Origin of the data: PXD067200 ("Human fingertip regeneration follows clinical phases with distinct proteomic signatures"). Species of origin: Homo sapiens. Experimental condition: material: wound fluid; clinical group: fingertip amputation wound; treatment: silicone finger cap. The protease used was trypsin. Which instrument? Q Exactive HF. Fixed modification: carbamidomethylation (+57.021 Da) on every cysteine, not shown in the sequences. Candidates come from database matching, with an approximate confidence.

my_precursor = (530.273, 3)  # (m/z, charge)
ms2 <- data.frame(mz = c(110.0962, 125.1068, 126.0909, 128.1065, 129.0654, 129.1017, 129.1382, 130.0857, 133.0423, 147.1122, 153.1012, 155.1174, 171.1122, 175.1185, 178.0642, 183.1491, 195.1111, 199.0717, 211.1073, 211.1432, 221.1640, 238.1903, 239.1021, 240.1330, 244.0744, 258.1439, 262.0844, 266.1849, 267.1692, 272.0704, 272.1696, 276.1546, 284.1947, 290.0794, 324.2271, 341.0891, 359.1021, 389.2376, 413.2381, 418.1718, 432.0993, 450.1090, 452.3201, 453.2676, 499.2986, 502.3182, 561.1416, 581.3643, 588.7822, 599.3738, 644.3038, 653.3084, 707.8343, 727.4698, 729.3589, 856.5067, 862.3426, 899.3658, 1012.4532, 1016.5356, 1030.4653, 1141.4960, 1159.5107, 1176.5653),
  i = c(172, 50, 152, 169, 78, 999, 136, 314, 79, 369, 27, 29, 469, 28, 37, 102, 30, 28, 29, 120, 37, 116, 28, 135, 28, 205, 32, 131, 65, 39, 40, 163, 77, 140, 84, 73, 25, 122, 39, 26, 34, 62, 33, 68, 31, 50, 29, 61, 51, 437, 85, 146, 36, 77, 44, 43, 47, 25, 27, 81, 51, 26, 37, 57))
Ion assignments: 128.1065 -> a_1; 129.1017 -> y_1-H2O; 130.0857 -> y_1-NH3; 133.0423 -> imm C(cam); 147.1122 -> y_1; 183.1491 -> int(PL-CO); 211.1432 -> int(PL); 258.1439 -> y_2-H2O; 262.0844 -> int(EC-CO); 266.1849 -> b_2-H2O; 267.1692 -> b_2-NH3; 272.0704 -> int(EC-H2O); 276.1546 -> y_2; 284.1947 -> b_2; 290.0794 -> int(EC); 324.2271 -> int(PLL); 389.2376 -> y_3; 413.2381 -> b_3; 418.1718 -> int(KEC); 432.0993 -> int(ECC-H2O); 450.1090 -> int(ECC); 452.3201 -> int(KPLL); 453.2676 -> int(PLLE); 502.3182 -> y_4; 581.3643 -> y_5-H2O; 588.7822 -> y_9^2+; 599.3738 -> y_5; 644.3038 -> y_10-H2O^2+; 653.3084 -> y_10^2+; 727.4698 -> y_6; 856.5067 -> y_7; 862.3426 -> b_6; 1016.5356 -> y_8; 1176.5653 -> y_9
Top hit: (+42.01)-LKECCEKPLLEK
Probability correct: 0.80
Also possible: LK(+42.01)ECCEKPLLEK, probability 0.05
Too few site-determining ions to place the modification firmly.
Neutral mass: 1587.797 Da